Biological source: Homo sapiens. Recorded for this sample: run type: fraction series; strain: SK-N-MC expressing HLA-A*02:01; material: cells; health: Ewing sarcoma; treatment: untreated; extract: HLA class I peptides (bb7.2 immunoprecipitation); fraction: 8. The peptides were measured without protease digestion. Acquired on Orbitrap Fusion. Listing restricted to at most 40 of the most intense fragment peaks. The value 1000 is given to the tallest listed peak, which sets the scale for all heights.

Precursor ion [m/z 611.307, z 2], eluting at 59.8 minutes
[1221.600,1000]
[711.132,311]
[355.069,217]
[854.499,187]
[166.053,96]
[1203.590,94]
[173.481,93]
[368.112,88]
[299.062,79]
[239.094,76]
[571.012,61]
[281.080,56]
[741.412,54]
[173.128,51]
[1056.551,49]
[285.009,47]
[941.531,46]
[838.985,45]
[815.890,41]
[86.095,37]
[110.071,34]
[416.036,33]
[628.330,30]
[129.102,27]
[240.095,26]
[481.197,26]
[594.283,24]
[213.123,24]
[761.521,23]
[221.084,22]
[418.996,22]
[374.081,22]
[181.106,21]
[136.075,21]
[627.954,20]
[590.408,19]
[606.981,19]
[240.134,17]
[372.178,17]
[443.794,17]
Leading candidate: KQLEELLSDM[Oxidation], 0.99
Formula: C51H88N12O20S; Intensity explained: 54%; Cleavages seen: 5 of 9; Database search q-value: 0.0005; From protein: Chromodomain-helicase-DNA-binding protein 4 (CHD4, Q14839); Residues: 1855-1864; Organism: Homo sapiens; Residues the ladder does not order: K1-E5
Fragment annotation:
ion	m/z
Imm-L/I	86.10
y1	166.05
b2-NH3	240.13
y2	281.08
y3	368.11
internal LEE	372.18
y4	481.20
y5	594.28
b5	628.33
b6	741.41
b7	854.50
b8	941.53
b9	1056.55
precursor	1221.60